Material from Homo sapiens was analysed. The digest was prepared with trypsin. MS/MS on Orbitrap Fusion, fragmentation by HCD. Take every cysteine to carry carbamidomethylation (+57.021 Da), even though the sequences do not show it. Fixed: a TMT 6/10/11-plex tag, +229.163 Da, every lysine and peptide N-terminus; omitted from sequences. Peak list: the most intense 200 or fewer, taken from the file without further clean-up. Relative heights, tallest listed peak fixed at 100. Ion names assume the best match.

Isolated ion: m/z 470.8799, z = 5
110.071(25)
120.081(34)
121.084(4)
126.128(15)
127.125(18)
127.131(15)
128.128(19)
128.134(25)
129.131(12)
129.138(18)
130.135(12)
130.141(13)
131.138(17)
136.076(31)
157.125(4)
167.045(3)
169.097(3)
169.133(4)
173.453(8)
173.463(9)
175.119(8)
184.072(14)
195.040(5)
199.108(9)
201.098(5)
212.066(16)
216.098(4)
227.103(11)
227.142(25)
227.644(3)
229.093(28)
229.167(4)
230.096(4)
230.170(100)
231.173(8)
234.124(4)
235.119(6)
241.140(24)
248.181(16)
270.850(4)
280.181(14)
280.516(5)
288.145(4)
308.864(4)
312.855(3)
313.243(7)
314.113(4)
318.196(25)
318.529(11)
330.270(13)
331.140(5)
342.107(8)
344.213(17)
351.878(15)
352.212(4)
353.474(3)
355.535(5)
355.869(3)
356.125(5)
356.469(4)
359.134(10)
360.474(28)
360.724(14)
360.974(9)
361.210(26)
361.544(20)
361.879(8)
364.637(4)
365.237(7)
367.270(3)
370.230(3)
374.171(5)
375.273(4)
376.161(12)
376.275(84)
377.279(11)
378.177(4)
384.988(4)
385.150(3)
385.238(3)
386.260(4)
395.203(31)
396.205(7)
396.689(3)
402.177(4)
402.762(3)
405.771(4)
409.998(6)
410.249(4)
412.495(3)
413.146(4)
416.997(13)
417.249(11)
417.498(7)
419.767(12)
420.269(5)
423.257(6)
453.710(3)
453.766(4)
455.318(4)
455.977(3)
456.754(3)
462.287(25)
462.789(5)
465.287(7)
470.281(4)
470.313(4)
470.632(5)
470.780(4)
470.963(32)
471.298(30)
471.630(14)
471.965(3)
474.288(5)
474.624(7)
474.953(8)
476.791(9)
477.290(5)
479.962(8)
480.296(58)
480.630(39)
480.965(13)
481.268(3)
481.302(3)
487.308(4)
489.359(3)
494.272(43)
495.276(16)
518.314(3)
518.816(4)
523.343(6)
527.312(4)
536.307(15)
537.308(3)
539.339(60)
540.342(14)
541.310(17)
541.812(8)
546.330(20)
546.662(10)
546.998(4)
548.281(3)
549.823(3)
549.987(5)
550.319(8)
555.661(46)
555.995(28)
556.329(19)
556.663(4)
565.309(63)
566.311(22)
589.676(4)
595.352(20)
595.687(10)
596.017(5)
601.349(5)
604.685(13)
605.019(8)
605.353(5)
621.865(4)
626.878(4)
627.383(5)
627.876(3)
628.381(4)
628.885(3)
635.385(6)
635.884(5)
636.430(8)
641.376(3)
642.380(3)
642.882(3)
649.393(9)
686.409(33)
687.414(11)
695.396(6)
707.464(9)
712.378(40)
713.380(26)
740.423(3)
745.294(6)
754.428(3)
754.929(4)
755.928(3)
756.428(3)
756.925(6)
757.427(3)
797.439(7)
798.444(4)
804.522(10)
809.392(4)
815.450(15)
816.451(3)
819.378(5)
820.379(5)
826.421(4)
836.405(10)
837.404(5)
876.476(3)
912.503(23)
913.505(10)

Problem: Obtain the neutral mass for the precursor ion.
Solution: 2349.363 Da, obtained as 5 × (m/z − 1.00728).

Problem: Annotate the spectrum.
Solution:
  376.275 y1
  539.339 y2
  686.409 y3
  815.450 y4
  912.503 y5
  456.754 y5^2
  635.385 y6^2
  756.925 y8^2
  344.213 b1
  481.268 b2
  241.140 b2^2
  419.767 b3^2
  280.181 b3^3
  476.791 b4^2
  318.196 b4^3
  541.310 b5^2
  361.210 b5^3
  480.296 b6^3
  555.661 b8^3
  604.685 b9^3
  797.439 y4-H2O
  374.171 internal PEF
  601.349 internal KNE
  110.071 immonium H
  120.081 immonium F
  136.076 immonium Y
  230.170 tag ion
  126.128 reporter ion
  127.125 reporter ion
  127.131 reporter ion
  128.128 reporter ion
  128.134 reporter ion
  129.131 reporter ion
  129.138 reporter ion
  130.135 reporter ion
  130.141 reporter ion
  131.138 reporter ion
  121.084 immonium F+i
  231.173 tag ion+i
  280.516 b3^3+i
  318.529 b4^3+i
  361.544 b5^3+i
  361.879 b5^3+2i
  377.279 y1+i
  420.269 b3^2+i
  477.290 b4^2+i
  480.630 b6^3+i
  480.965 b6^3+2i
  481.302 b6^3+3i
  540.342 y2+i
  541.812 b5^2+i
  555.995 b8^3+i
  556.329 b8^3+2i
  556.663 b8^3+3i
  605.019 b9^3+i
  605.353 b9^3+2i
  635.884 y6^2+i
  687.414 y3+i
  757.427 y8^2+i
  798.444 y4-H2O+i
  816.451 y4+i
  913.505 y5+i

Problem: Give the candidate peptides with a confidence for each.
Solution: NHKNEKPEFYK, 0.99

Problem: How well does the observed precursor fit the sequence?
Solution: Theoretical m/z 470.8796; mass error +0.6 ppm.

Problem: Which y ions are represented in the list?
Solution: y1, y2, y3, y4, y5, y6 and y8.

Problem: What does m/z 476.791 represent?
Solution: The peak at m/z 476.791 is b4^2: the first 4 residues (NHKN), charge 2+.

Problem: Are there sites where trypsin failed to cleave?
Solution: 1, C-terminal to K3.